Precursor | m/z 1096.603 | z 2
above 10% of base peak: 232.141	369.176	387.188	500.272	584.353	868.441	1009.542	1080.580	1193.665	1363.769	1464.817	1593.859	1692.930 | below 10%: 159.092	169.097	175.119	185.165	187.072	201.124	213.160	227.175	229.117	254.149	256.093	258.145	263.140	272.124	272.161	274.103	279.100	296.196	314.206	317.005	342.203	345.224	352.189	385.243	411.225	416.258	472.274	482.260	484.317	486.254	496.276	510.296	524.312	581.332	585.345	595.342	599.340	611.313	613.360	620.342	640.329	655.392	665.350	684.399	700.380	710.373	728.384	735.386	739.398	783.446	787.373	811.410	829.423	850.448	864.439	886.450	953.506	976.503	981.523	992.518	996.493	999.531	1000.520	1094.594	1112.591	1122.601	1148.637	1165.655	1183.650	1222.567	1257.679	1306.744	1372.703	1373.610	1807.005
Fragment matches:
1009.542 → y10
1080.580 → y11
1193.665 → y12
1593.859 → y16
1363.769 → y14
500.272 → b5
584.353 → y6
1464.817 → y15
232.141 → y2
387.188 → b4
1692.930 → y17
868.441 → b9-H2O
369.176 → b4-H2O
886.450 → b9
999.531 → b10
1306.744 → y13
655.392 → y7
274.103 → b3
981.523 → b10-H2O
599.340 → b6
256.093 → b3-H2O
783.446 → y8
482.260 → b5-H2O
175.119 → y1
345.224 → y3
728.384 → b7
296.196 → int(SLL-H2O)
254.149 → int(ASL-H2O)
581.332 → b6-H2O
710.373 → b7-H2O
227.175 → int(LL)
829.423 → b8
201.124 → int(SL)
229.117 → int(VE)
169.097 → int(AP)
213.160 → int(LV)
1183.650 → b12
272.161 → int(ASL)
1165.655 → b12-H2O
187.072 → b2
411.225 → int(LAPE)
992.518 → y10-NH3
416.258 → y4
342.203 → int(LVE)
314.206 → int(SLL)
385.243 → int(ASLL)
185.165 → int(LV-CO)
472.274 → a5
Plausible peptides:
1. DASLLVETGLLAPEQAPAAIGR: very high, 99%
Modifications: none; Formula: C96H162N26O32; Calculated mass: 2191.1848 Da; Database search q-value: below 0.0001; Taxon: Myxococcus xanthus

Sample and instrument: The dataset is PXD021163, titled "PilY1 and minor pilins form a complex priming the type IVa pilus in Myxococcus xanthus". The sample was obtained from Myxococcus xanthus DK 1622. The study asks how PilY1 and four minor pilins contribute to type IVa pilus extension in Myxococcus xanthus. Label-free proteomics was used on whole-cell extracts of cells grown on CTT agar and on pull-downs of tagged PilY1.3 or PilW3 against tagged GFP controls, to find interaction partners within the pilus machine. Experimental condition: strain: DK1622 derivative. The protease here was trypsin. Data were collected on Q Exactive.